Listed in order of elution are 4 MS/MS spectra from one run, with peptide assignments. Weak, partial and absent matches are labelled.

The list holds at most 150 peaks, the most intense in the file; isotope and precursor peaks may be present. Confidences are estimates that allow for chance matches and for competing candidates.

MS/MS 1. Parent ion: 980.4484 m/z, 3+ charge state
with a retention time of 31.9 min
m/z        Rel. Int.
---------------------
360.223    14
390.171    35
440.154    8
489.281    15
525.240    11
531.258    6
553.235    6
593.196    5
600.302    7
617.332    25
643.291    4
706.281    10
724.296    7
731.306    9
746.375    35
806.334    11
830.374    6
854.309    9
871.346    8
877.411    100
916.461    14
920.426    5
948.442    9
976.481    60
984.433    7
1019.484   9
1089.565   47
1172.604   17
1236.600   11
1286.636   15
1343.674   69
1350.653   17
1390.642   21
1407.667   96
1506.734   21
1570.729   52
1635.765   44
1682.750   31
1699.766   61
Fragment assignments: -
Suggested sequence: unidentified
Observed mass: 2938.323 Da
A peptide near this m/z would explain some peaks: LM(ox)EYGNM(ox)LVMEQENVK, 2+, precursor 980.45. Ions: y3+ 360.223, b3+ 390.171, b4+ 553.235, b6+ 724.296, y7+ 877.411, y8+ 976.481, y9+ 1089.565, y10+ 1236.600, y12+ 1407.667, y13+ 1570.729, y14+ 1699.766

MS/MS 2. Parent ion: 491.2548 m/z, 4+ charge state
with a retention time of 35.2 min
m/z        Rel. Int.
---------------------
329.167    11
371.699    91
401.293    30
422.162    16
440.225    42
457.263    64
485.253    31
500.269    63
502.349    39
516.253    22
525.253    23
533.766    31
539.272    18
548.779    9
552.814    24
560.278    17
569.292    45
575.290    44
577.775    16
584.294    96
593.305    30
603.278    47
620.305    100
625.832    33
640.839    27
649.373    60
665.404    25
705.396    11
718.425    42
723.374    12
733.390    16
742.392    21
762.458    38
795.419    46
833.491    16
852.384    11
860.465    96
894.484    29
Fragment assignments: -
Suggested sequence: none found
Observed mass: 1960.990 Da

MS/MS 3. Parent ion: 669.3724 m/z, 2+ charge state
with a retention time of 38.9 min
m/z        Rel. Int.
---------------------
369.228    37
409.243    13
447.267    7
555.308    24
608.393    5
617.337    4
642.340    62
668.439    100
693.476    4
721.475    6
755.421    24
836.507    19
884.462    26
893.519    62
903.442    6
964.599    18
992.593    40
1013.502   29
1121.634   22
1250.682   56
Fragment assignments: -
Suggested sequence: no peptide assigned
Observed mass: 1336.730 Da
A peptide near this m/z would explain some peaks: GILRPAIDGVEEISWPPR, 3+, precursor 669.04. Ions: y3+ 369.228, y4+ 555.308, y5+ 642.340, b7+ 721.475, y6+ 755.421, y7+ 884.462, b9+ 893.519, b10+ 992.593, y8+ 1013.502, b11+ 1121.634, b12+ 1250.682

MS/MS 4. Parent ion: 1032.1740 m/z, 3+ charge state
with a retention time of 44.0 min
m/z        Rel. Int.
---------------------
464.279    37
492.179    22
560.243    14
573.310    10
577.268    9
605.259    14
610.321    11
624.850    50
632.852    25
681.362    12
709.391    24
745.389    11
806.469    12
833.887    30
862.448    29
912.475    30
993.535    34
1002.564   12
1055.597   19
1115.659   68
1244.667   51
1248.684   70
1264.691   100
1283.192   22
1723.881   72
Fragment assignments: -
Suggested sequence: no confident match
Observed mass: 3093.500 Da

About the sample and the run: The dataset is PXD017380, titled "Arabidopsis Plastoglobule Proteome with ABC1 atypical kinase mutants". Sample origin: Arabidopsis thaliana. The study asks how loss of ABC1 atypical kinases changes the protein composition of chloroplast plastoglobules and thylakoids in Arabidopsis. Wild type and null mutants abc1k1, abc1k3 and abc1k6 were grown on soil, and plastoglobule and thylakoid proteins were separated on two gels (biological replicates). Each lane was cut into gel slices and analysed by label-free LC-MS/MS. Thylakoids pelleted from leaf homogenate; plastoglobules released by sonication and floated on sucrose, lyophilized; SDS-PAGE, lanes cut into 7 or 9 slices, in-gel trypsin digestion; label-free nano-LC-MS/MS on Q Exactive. The sample: strain: Col-0; time: 2.5 weeks growth; medium: soil, 16 hour photoperiod. Proteolysis was carried out with trypsin. Spectra from Q Exactive.